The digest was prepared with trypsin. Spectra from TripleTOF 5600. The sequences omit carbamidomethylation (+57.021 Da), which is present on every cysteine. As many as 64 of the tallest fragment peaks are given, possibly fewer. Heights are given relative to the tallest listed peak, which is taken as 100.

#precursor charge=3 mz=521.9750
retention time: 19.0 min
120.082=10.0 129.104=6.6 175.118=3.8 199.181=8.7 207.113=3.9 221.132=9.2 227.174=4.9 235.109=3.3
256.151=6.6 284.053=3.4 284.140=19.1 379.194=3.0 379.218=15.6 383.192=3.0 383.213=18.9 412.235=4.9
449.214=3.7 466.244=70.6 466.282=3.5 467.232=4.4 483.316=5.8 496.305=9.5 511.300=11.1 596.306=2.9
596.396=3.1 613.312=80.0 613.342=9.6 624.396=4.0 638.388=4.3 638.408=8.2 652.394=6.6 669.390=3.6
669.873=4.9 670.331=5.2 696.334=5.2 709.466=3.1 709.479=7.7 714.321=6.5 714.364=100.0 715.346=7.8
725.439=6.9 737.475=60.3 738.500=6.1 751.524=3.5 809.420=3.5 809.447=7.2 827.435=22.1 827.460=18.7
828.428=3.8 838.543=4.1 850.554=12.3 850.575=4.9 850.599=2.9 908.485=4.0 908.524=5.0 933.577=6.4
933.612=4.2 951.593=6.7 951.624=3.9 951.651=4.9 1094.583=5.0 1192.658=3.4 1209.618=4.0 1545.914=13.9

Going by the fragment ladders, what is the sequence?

Charge 3+ and m/z 521.9750 put the neutral mass of the precursor at 1562.903 Da.

y series, C-terminal end first, starting from the mass of water plus a proton (19.018):
y1 175.118: +156.100 = R
y? 466.244: +291.126 = a gap, perhaps Q + Y
y? 613.312: +147.068 = F
y? 714.364: +101.052 = T
y? 827.435: +113.071 = L/I
y? 1209.618: +382.183 = a gap, left open
Remaining mass between the last y ion and MH+: 354.29 = a gap, left open

b fragments, read from the N-terminus, starting with one proton (1.007):
b2 227.174: +226.167 = perhaps L/I + L/I
b? 638.408: +411.234 = a gap, left open
b? 737.475: +99.067 = V
b? 850.554: +113.079 = L/I
b? 951.593: +101.039 = T

The complement of y 1209.618 lies 128.13 from b 227.174: K
The complement of y 1209.618 lies 283.11 from b 638.408: a gap, left open

The steps fix [226.167 Da]K[283.11 Da]VLTF[291.126 Da]R, where a mass stands for residues that they leave open. Leu and Ile weigh the same, so both are written L.

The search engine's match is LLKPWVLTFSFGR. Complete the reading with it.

- LL: calculated 226.168, observed 226.167
- PW: calculated 283.132, observed 283.11
- SFG: calculated 291.122, observed 291.126
The whole peptide comes to 1562.897 Da, against 1562.903 measured.

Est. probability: 99%
Labelled peaks:
175.118,y1
466.244,y4
613.312,y5
714.364,y6
827.435,y7
1209.618,y10
227.174,b2
638.408,b5
737.475,b6
850.554,b7
951.593,b8
449.214,y4-NH3
696.334,y6-H2O
809.420,y7-H2O
908.485,y8-H2O
1094.583,y9-H2O
933.577,b8-H2O
199.181,a2
709.479,a6
207.113,internal FS-CO
235.109,internal FS
284.140,internal PW
412.235,internal KPW
511.300,internal KPWV
120.082,immonium F